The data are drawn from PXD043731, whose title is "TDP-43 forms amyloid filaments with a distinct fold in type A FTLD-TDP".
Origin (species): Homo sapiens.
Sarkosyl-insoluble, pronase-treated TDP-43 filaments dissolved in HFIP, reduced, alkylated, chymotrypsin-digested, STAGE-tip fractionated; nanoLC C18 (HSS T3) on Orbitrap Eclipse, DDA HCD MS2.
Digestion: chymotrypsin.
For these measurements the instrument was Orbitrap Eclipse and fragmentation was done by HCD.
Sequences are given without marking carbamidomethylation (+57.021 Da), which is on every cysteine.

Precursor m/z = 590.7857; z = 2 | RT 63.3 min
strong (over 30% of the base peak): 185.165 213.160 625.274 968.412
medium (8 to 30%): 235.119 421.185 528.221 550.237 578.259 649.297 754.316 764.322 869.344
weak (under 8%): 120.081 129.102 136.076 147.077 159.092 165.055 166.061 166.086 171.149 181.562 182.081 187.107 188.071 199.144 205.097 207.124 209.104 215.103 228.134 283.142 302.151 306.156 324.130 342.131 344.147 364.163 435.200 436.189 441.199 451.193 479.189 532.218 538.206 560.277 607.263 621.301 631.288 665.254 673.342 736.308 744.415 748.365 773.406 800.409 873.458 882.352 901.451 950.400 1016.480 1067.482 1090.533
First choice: LVVDEPHADW
Certainty: 99%
Theoretical neutral mass: 1179.5560 Da; Precursor error: +0.7 ppm; Explained intensity: 70%; Bond coverage: 7 of 9; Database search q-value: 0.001; Taxon: Homo sapiens; Precursor neutral mass: 1179.557 Da; Order taken from the database: H7-D9
Interpreted peaks: 185.165 [a(2)] | 625.274 [y(5)] | 213.160 [b(2)] | 968.412 [y(8)] | 235.119 [internal-PH] | 869.344 [y(7)] | 421.185 [internal-PHAD] | 528.221 [y(4)] | 754.316 [y(6)] | 205.097 [y(1)] | 1067.482 [y(9)] | 736.308 [y(6)-H2O] | 215.103 [internal-VD] | 306.156 [internal-PHA] | 207.124 [internal-PH-CO] | 479.189 [internal-DEPH] | 171.149 [internal-VV-CO] | 607.263 [y(5)-H2O] | 950.400 [y(8)-H2O] | 324.130 [internal-HAD] | 344.147 [internal-VDE] | 364.163 [internal-EPH] | 342.131 [internal-DEP] | 159.092 [imm. W] | 209.104 [internal-HA] | 187.107 [internal-VD-CO] | 199.144 [internal-VV] | 435.200 [internal-EPHA] | 441.199 [internal-VDEP]